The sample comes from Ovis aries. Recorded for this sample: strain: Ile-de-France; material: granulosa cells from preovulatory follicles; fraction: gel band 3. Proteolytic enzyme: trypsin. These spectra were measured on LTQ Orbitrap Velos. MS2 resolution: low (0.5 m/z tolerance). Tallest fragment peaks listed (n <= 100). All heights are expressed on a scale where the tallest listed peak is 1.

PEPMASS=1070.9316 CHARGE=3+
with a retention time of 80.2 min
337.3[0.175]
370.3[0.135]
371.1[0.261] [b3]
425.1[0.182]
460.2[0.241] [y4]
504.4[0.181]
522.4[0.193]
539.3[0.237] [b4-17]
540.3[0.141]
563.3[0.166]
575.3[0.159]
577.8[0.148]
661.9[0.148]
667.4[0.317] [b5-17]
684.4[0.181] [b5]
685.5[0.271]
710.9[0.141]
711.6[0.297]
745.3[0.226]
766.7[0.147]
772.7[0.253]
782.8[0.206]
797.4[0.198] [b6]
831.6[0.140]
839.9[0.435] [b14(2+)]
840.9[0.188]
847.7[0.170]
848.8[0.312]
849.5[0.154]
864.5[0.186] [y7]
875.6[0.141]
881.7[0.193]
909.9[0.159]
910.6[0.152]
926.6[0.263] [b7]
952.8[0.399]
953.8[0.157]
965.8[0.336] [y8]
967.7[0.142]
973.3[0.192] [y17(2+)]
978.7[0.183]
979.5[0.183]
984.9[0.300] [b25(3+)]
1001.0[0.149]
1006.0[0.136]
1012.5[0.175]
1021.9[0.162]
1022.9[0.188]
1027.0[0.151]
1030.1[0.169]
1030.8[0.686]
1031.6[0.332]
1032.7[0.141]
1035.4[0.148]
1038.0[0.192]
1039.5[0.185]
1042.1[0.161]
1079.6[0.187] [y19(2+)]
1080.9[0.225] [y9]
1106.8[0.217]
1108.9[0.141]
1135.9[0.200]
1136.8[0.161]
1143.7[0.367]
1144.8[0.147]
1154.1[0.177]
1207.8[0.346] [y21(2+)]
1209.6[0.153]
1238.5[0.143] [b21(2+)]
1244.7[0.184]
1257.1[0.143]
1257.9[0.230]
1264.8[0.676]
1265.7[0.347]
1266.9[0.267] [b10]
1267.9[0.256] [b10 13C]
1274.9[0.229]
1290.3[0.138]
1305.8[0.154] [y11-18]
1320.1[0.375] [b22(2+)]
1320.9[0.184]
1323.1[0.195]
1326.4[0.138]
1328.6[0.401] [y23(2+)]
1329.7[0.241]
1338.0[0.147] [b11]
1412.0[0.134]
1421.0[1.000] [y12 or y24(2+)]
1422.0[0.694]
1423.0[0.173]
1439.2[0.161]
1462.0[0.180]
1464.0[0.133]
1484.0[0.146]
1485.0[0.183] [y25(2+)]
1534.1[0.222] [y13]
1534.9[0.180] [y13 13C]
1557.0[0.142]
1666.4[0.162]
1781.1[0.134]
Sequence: NQQK(cam)QLEQVIAINLLPSRDTQYLSLIK
Probability: 0.55
Close rivals: (cam)-NQQKQLEQVIAINLLPSRDTQYLSLIK, 0.35
The fragments leave the site open.